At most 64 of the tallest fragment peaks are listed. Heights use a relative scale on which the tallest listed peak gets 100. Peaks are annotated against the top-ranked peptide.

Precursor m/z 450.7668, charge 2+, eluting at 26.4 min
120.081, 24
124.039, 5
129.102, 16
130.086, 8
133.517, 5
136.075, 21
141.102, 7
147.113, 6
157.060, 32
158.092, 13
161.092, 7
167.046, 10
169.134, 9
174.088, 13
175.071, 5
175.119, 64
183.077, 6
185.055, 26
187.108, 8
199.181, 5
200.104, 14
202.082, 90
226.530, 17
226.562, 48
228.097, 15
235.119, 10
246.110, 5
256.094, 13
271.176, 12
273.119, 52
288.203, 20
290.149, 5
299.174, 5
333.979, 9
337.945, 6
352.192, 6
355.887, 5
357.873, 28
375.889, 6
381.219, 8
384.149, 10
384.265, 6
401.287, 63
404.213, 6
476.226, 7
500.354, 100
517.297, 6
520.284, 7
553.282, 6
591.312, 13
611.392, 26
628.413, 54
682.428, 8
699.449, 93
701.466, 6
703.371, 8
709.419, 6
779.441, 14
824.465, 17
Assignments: 175.119 = y1+, 288.203 = y2+, 401.287 = y3+, 500.354 = y4+, 628.413 = y5+, 699.449 = y6+, 202.082 = b2+, 273.119 = b3+, 158.092 = y1-NH3+, 271.176 = y2-NH3+, 611.392 = y5-NH3+, 682.428 = y6-NH3+, 185.055 = b2-NH3+, 256.094 = b3-NH3+, 384.149 = b4-NH3+, 174.088 = a2+, 200.104 = int AQ
Assignment: SNAQVLLR (confidence 99%)
PTMs: none | Molecular formula: C38H69N13O12 | Theoretical neutral mass: 899.5189 Da | Mass error: +0.2 ppm | Bonds covered: 6 of 7 | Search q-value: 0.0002 | Stretches of unproven order: S1-N2

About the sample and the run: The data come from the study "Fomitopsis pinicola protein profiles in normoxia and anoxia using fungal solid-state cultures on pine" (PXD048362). Sample from Fomitopsis pinicola. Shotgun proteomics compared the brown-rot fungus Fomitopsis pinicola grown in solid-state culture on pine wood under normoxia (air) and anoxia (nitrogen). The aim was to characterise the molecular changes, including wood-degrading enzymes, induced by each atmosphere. The digestion used trypsin. Acquisition instrument: Orbitrap Exploris 480.